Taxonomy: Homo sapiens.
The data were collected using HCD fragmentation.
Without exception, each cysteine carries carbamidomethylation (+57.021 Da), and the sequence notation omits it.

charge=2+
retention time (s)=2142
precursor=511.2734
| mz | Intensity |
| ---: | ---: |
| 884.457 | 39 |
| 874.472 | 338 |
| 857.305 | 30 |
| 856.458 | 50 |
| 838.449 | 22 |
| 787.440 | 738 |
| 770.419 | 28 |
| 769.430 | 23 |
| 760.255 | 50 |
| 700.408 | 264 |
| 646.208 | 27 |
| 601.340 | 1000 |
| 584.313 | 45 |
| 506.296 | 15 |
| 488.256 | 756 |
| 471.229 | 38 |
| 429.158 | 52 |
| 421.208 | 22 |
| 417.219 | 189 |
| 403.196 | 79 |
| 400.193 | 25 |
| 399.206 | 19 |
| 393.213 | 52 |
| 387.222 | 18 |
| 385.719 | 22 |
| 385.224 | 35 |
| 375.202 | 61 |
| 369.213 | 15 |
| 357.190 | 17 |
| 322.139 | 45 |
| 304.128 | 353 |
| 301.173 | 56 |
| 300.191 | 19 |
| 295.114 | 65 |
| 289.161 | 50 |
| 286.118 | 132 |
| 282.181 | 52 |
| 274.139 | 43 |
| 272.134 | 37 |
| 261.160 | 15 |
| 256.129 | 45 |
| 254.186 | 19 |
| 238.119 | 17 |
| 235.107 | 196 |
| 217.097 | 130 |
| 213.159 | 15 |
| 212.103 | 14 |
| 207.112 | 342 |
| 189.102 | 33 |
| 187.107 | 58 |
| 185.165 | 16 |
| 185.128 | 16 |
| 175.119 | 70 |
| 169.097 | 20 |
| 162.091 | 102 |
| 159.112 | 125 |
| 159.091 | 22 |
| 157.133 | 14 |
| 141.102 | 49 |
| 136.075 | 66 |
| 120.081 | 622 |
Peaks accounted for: 175.119 = y1, 289.161 = y2, 417.219 = y3, 488.256 = y4, 601.340 = y5, 301.173 = y5^2+, 700.408 = y6, 787.440 = y7, 874.472 = y8, 235.107 = b2, 322.139 = b3, 421.208 = b4, 272.134 = y2-NH3, 399.206 = y3-H2O, 400.193 = y3-NH3, 471.229 = y4-NH3, 584.313 = y5-NH3, 769.430 = y7-H2O, 770.419 = y7-NH3, 856.458 = y8-H2O, 217.097 = b2-H2O, 304.128 = b3-H2O, 403.196 = b4-H2O, 207.112 = a2, 393.213 = a4, 157.133 = int. LA-CO, 159.112 = int. SV-CO, 169.097 = int. SV-H2O, 185.128 = int. LA, 185.165 = int. VL-CO, 187.107 = int. SV, 213.159 = int. VL, 256.129 = int. SSV-H2O, 274.139 = int. SSV, 282.181 = int. SVL-H2O, 300.191 = int. SVL, 387.222 = int. SSVL, 120.081 = imm. F
Peptide matches: {"FSSVLAQNR": "very strong"}
Formula: C44H72N14O14
Theoretical neutral mass: 1020.5352 Da
Precursor error: -2.9 ppm
Explained intensity: 87%
Protein's organism: Homo sapiens
Neutral mass: 1020.532 Da